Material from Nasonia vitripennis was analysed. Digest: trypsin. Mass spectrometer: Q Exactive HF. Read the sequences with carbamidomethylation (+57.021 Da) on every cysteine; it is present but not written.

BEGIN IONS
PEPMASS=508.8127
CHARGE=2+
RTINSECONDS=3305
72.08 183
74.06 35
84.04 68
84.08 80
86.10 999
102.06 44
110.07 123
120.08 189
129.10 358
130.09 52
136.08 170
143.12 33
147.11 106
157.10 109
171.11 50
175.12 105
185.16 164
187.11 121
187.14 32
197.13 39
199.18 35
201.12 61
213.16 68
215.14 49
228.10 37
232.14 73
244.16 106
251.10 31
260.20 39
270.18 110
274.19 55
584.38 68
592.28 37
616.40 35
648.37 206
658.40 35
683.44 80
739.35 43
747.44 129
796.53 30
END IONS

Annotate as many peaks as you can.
{"86.10": "Imm-L/I", "129.10": "a2", "648.37": "y6", "72.08": "Imm-V", "185.16": "internal-VI-CO", "747.44": "y7", "270.18": "b3", "157.10": "b2", "147.11": "y1", "683.44": "y7-CH4SO", "84.08": "Imm-K-NH3", "584.38": "y6-CH4SO", "213.16": "internal-VI", "130.09": "y1-NH3", "171.11": "internal-VA", "260.20": "y2", "143.12": "internal-VA-CO", "796.53": "y8-CH4SO"}

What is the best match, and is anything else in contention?
GVIVAM(+15.99)GILK
Chance of being right: 0.99

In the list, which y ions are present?
y1, y2, y6 and y7.

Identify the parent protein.
fumarate hydratase (A0A7M7TBK3), residues 88 to 97 (not unique: other genes encoding it, 3).

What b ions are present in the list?
b2 and b3.